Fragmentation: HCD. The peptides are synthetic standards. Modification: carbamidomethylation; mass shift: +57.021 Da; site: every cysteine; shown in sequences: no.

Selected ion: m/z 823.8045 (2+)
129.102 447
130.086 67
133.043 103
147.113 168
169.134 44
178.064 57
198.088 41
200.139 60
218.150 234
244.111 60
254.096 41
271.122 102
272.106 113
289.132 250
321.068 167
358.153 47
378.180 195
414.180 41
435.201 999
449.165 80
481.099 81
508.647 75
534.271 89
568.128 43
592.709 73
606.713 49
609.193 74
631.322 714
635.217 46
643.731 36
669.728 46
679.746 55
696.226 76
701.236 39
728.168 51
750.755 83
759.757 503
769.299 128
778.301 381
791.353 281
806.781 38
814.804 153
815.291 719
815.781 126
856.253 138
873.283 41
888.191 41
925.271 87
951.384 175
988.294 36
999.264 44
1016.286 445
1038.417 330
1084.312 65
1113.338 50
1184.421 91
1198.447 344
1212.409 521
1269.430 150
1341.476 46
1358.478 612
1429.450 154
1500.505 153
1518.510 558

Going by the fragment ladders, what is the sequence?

The precursor at m/z 823.8045, charge 2+, has a neutral mass of 1645.594 Da.

y series, read from the C-terminus, starting from water plus a proton (19.018):
y1 147.113: +128.095 = K
y2 218.150: +71.037 = A
y3 378.180: +160.030 = C(+57.02)
y4 435.201: +57.021 = G
y5 534.271: +99.070 = V
y6 631.322: +97.051 = P
y7 791.353: +160.031 = C(+57.02)
y8 951.384: +160.031 = C(+57.02)
y9 1038.417: +87.033 = S
y10 1198.447: +160.030 = C(+57.02)
y11 1358.478: +160.031 = C(+57.02)
y12 1518.510: +160.032 = C(+57.02)
From the last y ion to the whole peptide (MH+): 128.09 = K

b series from the N-terminal end, starting value H+ (1.007):
b2 289.132: +288.125 = a gap, perhaps C(+57.02) + K
b3 449.165: +160.033 = C(+57.02)
b4 609.193: +160.028 = C(+57.02)
b5 696.226: +87.033 = S
b6 856.253: +160.027 = C(+57.02)
b7 1016.286: +160.033 = C(+57.02)
b8 1113.338: +97.052 = P
b9 1212.409: +99.071 = V
b10 1269.430: +57.021 = G
b11 1429.450: +160.020 = C(+57.02)
b12 1500.505: +71.055 = A
Last b ion to whole peptide (MH+, less water): 128.09 = K

The peptide in the match is KCCCSCCPVGCAK, at 1645.596 Da by calculation.

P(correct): 0.99
Ions assigned: {"y1": 147.11, "y2": 218.15, "y3": 378.18, "y4": 435.20, "y5": 534.27, "y6": 631.32, "y7": 791.35, "y8": 951.38, "y9": 1038.42, "y10": 1198.45, "y11": 1358.48, "y11++": 679.75, "y12": 1518.51, "y12++": 759.76, "b2": 289.13, "b3": 449.17, "b4": 609.19, "b5": 696.23, "b6": 856.25, "b7": 1016.29, "b7++": 508.65, "b8": 1113.34, "b9": 1212.41, "b9++": 606.71, "b10": 1269.43, "b10++": 635.22, "b11": 1429.45, "b12": 1500.51, "b12++": 750.76, "y1-H2O": 129.10, "y1-NH3": 130.09, "y2-H2O": 200.14, "b2-H2O": 271.12, "b2-NH3": 272.11, "b7-NH3": 999.26, "a7": 988.29, "a9": 1184.42, "precursor-H2O++": 814.80, "precursor-NH3++": 815.29, "internal CC": 321.07, "internal CPVG": 414.18, "internal CCC": 481.10, "internal CCCS": 568.13, "imm. C(cam)": 133.04}